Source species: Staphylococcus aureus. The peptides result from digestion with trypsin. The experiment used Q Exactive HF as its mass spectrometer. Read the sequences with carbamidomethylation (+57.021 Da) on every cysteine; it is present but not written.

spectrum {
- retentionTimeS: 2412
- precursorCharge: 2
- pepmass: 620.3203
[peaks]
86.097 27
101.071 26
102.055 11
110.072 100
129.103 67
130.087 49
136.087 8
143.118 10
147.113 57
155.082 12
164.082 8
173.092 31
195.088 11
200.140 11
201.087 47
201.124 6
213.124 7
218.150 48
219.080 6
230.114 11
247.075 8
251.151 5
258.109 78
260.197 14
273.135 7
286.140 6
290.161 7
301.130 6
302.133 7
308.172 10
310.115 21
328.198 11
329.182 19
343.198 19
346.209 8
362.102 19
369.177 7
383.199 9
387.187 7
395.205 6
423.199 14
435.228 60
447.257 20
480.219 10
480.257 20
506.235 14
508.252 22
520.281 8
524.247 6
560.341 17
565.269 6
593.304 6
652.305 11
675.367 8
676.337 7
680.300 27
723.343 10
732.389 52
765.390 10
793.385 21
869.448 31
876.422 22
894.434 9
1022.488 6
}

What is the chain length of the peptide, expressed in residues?
A total of 12 residues.

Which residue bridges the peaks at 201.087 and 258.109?
The observed gap, 57.022, agrees with the residue mass of glycine (G), 57.021.

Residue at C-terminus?
K, that is, lysine.

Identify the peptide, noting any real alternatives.
AEGLHGDITQAK (prob. 99%)

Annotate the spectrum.
86.10 [imm. L/I]; 101.07 [imm. Q]; 102.06 [imm. E]; 110.07 [imm. H]; 129.10 [y1-H2O]; 130.09 [y1-NH3]; 147.11 [y1]; 173.09 [a2]; 195.09 [int(HG)]; 200.14 [y2-H2O]; 201.09 [b2]; 201.12 [y2-NH3]; 218.15 [y2]; 230.11 [a3]; 251.15 [int(LH)]; 258.11 [b3]; 286.14 [int(GDI)]; 308.17 [int(GLH)]; 310.12 [int(HGD)]; 328.20 [y3-H2O]; 329.18 [y3-NH3]; 343.20 [int(ITQ)]; 346.21 [y3]; 387.19 [int(GDIT)]; 423.20 [int(LHGD)]; 435.23 [y8++]; 447.26 [y4]; 480.26 [a5]; 508.25 [b5]; 520.28 [y10++]; 560.34 [y5]; 565.27 [b6]; 652.31 [a7]; 675.37 [y6]; 680.30 [b7]; 732.39 [y7]; 765.39 [a8]; 793.39 [b8]; 869.45 [y8]; 876.42 [b9-H2O]; 894.43 [b9]; 1022.49 [b10]

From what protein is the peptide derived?
DEAD-box ATP-dependent RNA helicase CshA (cshA, Q99SH6), residues 267 to 278.